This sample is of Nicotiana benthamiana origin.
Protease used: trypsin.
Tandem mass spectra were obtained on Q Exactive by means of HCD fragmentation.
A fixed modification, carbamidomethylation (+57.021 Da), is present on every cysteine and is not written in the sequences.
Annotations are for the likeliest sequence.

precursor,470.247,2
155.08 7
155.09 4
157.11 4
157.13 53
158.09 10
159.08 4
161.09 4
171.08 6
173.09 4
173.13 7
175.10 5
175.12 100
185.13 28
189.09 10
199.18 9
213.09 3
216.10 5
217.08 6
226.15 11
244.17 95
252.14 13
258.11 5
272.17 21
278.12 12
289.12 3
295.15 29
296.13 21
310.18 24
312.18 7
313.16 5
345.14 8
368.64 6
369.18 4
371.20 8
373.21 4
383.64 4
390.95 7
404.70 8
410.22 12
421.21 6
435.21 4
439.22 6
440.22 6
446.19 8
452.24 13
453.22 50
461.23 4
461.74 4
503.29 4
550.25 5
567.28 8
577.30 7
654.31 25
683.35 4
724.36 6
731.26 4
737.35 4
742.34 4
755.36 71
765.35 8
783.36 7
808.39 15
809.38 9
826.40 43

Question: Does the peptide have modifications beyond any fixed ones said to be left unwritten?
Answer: No modification to report.

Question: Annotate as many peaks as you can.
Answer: 755.36 = y6, 157.13 = a2, 826.40 = y7, 185.13 = b2, 654.31 = y5, 310.18 = y2, 808.39 = y7-H2O, 446.19 = int. TSQE, 404.70 = y7-H2O++, 567.28 = y4, 345.14 = int. SQE, 421.21 = y3-H2O, 439.22 = y3, 550.25 = y4-NH3, 369.18 = y6-H2O++, 737.35 = y6-H2O, 373.21 = b4

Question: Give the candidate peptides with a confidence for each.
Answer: LATSQEYK (confidence 90%)

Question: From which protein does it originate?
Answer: Glycine cleavage system P protein (LOC104243601, A0A1U7YE93, Nicotiana sylvestris), residues 361 to 368; it is shared, with other genes numbering 2.

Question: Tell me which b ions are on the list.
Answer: b2 and b4.

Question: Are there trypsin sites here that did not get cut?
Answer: No, none.

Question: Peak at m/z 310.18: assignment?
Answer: m/z: 310.18 | Ion: y2 | Description: the last 2 residues (YK), charge 1+